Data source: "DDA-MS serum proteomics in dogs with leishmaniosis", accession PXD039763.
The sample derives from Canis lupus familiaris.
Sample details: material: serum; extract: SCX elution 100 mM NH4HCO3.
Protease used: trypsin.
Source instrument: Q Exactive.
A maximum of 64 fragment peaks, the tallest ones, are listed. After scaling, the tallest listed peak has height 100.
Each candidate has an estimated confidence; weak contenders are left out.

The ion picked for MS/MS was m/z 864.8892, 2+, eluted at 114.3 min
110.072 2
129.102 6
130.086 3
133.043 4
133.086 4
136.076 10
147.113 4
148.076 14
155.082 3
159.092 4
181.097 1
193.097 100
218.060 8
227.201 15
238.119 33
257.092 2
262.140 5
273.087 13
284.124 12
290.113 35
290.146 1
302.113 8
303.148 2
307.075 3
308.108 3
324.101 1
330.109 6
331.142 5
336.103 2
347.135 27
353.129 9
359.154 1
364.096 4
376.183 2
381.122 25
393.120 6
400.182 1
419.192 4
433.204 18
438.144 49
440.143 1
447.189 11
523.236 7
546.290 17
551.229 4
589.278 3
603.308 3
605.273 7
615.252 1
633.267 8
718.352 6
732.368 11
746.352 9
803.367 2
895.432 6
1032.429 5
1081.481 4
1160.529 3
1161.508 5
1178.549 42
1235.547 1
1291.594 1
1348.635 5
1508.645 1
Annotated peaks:
147.11: y1+
262.14: y2+
376.18: y3+
433.20: y4+
546.29: y5+
732.37: y6+
895.43: y7+
1178.55: y10+
381.12: b2+
438.14: b3+
551.23: b4+
129.10: y1-H2O+
130.09: y1-NH3+
359.15: y3-NH3+
1160.53: y10-H2O+
193.10: a1+
353.13: a2+
523.24: a4+
155.08: PG internal
218.06: C[Carbamidomethyl]G internal
284.12: PGE internal
331.14: C[Carbamidomethyl]GL internal
400.18: LGND internal
447.19: PGEY internal
633.27: PGEYW internal
746.35: PGEYWL internal
133.04: imm(C(cam))
136.08: imm(Y)
159.09: imm(W)
Best match: [Carbamidomethyl]-YC[Carbamidomethyl]GLPGEYWLGNDK
Estimated probability: 75%
Alternative assignments: another sequence or form, 25%
Observed mass: 1727.764 Da